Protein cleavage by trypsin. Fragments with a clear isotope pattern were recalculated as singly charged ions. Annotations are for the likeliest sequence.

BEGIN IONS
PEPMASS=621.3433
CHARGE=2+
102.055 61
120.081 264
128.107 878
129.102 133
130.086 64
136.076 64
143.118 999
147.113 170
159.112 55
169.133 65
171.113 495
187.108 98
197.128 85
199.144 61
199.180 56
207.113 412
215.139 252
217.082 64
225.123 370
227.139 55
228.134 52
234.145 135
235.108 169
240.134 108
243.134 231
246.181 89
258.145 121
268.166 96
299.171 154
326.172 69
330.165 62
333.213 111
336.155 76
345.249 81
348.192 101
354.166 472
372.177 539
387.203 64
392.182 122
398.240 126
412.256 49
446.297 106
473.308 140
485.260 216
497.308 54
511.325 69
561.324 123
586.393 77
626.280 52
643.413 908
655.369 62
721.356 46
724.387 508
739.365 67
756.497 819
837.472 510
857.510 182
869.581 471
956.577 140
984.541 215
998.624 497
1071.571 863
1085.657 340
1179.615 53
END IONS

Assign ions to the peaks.
120.081 [F immonium], 129.102 [y1-H2O], 130.086 [y1-NH3], 136.076 [Y immonium], 143.118 [a2], 147.113 [y1], 171.113 [b2], 234.145 [y2], 240.134 [b3-H2O], 258.145 [b3], 333.213 [y3], 348.192 [internal SFL], 387.203 [b4-H2O], 392.182 [internal LYD], 446.297 [y4], 561.324 [y5], 724.387 [y6], 837.472 [y7], 984.541 [y8], 1071.571 [y9]

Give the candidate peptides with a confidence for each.
AVSFLYDLVSK
Confidence: 0.99

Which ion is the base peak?
The ion at m/z 143.118 is a2, corresponding to the first 2 residues (AV), charge 1+, minus CO.